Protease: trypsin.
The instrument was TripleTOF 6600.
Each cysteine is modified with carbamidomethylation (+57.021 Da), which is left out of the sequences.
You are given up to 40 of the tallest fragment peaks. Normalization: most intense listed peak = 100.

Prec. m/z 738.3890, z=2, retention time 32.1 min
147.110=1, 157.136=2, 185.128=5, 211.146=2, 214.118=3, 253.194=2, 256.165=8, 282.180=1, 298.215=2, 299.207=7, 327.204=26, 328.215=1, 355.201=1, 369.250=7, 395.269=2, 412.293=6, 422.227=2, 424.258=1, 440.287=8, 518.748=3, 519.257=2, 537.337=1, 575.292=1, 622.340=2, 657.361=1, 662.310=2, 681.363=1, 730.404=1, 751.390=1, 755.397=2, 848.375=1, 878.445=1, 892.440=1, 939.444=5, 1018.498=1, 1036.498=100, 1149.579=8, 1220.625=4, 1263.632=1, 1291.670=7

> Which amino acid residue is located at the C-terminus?
Lysine (K).

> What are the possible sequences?
IAAALPGMESLSSTK
Chance of being right: 0.99

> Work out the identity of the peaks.
y1 (147.110), a2 (157.136), b2 (185.128), int LP (211.146), int AAA (214.118), b3 (256.165), int ALP (282.180), a4 (299.207), b4 (327.204), a5 (412.293), y4 (422.227), b5 (440.287), y10^2+ (518.748), b6 (537.337), y11^2+ (575.292), y6 (622.340), y7 (751.390), y9 (939.444), y10-H2O (1018.498), y10 (1036.498), y11 (1149.579), y12 (1220.625), y13 (1291.670)

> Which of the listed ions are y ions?
y1, y4, y6, y7, y9, y10, y11, y12 and y13.

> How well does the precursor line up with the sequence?
The calculated m/z comes out at 738.3923, for an error of -4.5 ppm.